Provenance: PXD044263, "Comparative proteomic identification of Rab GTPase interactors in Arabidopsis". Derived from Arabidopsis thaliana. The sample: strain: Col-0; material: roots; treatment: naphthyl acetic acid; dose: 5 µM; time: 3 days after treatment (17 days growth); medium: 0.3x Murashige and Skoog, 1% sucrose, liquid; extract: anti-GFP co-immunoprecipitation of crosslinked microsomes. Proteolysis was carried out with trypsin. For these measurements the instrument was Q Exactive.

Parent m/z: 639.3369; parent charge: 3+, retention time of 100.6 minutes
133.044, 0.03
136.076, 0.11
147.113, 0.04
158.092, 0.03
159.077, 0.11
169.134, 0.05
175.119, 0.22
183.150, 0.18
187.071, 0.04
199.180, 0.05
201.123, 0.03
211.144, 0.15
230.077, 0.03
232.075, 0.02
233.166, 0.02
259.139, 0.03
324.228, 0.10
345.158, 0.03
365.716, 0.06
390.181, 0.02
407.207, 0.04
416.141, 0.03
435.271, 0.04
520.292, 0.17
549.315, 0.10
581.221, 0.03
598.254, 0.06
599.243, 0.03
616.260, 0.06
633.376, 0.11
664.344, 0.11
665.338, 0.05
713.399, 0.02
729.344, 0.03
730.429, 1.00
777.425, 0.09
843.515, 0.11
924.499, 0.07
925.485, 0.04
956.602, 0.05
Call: DANDSLIC(+57.02)ALIPLLMTR (0.99)
Modifications: carbamidomethylation on C8 | Calculated mass: 1914.9907 Da | Cleavages seen: 11 of 16 | Neutral mass: 1914.989 Da
Peak assignments:
m/z 175.119: y1
m/z 407.207: y3
m/z 520.292: y4
m/z 633.376: y5
m/z 730.429: y6
m/z 365.716: y6^2
m/z 843.515: y7
m/z 956.602: y8
m/z 187.071: b2
m/z 416.141: b4
m/z 616.260: b6
m/z 729.344: b7
m/z 158.092: y1-17
m/z 259.139: y2-17
m/z 390.181: y3-17
m/z 713.399: y6-17
m/z 159.077: a2
m/z 183.150: int(IP-28)
m/z 201.123: int(SL)
m/z 211.144: int(IP)
m/z 230.077: int(ND)
m/z 232.075: int(C(+57.02)A)
m/z 324.228: int(LIP)
m/z 345.158: int(IC(+57.02)A)
m/z 133.044: C(cam) immonium